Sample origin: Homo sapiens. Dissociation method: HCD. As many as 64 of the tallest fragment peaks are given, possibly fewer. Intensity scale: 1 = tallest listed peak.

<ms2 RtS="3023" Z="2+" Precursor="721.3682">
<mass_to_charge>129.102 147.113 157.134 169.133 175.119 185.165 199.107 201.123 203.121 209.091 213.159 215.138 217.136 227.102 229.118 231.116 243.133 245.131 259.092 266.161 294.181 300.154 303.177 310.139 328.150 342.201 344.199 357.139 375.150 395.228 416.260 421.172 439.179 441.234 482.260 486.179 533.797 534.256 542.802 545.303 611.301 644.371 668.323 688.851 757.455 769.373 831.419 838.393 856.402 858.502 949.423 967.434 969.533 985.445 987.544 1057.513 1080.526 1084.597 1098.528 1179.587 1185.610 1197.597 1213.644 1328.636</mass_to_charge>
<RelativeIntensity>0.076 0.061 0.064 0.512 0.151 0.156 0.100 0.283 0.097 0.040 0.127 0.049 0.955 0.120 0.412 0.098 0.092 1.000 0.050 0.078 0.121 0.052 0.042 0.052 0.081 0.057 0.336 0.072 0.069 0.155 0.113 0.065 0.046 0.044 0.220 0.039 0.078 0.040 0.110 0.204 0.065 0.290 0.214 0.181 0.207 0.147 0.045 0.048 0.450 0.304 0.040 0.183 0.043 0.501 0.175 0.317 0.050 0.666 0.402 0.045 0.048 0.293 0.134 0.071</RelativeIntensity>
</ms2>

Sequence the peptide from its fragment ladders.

With a charge of 2+, the precursor at m/z 721.3682 amounts to 1440.722 Da as a neutral molecule.

Start at 19.018 (water plus a proton) and follow the y series from the C-terminus:
y1 147.113: +128.095 = K
y2 294.181: +147.068 = F
y3 395.228: +101.047 = T
y4 482.260: +87.032 = S
y5 611.301: +129.041 = E
y6 668.323: +57.022 = G
y7 769.373: +101.050 = T
y8 856.402: +87.029 = S
y9 985.445: +129.043 = E
y10 1098.528: +113.083 = L/I
y11 1197.597: +99.069 = V
y12 1328.636: +131.039 = M
MH+ exceeds the last y ion by 113.09, corresponding to L/I

From a start of one proton (1.007), the b ions read from the N-terminal end:
b2 245.131: +244.124 = possibly F + P, or L/I + M (order not shown)
b3 344.199: +99.068 = V
b 831.419: +487.220 = an unread stretch

The peptide that matches is IMVLESTGESTFK, with a calculated mass of 1440.717 Da. The mass differences alone cannot distinguish L from I.

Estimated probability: 0.99
Ion assignments:
  129.102 y1-H2O
  147.113 y1
  185.165 VL-CO internal
  203.121 MV-CO internal
  213.159 VL internal
  215.138 LE-CO internal
  217.136 a2
  231.116 MV internal
  243.133 LE internal
  245.131 b2
  294.181 y2
  342.201 VLE internal
  344.199 b3
  375.150 ESTG internal
  395.228 y3
  482.260 y4
  611.301 y5
  668.323 y6
  769.373 y7
  831.419 b8
  838.393 y8-H2O
  856.402 y8
  967.434 y9-H2O
  985.445 y9
  1080.526 y10-H2O
  1098.528 y10
  1179.587 y11-H2O
  1197.597 y11
  1328.636 y12